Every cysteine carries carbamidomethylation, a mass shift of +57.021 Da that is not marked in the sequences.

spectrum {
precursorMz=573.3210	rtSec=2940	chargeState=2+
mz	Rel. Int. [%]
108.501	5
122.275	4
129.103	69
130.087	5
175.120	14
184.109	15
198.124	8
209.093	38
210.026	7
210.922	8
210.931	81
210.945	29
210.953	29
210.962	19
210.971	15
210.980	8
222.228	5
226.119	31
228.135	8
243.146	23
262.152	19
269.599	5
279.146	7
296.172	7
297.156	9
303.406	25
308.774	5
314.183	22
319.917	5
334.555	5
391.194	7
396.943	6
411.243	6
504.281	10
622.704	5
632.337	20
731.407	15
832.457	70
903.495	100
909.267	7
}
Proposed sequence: NKATVQLESR
Reliability: 99%
Also possible: -
Protein: Mitochondrial import inner membrane translocase subunit Tim21 (Dmel\CG7382, Q9VMR0)
Taxon: Drosophila melanogaster
Neutral mass: 1144.627 Da
Order not shown by the fragments: N1-K2
Peak annotations: 175.12 y1, 262.15 y2, 391.19 y3, 504.28 y4, 632.34 y5, 731.41 y6, 832.46 y7, 903.50 y8, 243.15 b2, 314.18 b3, 226.12 b2-NH3, 296.17 b3-H2O, 297.16 b3-NH3, 228.14 VQ internal

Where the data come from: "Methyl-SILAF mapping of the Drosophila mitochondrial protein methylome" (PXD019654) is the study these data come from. Origin (species): Drosophila melanogaster. Cleaved with trypsin. Precursor fragmentation: HCD.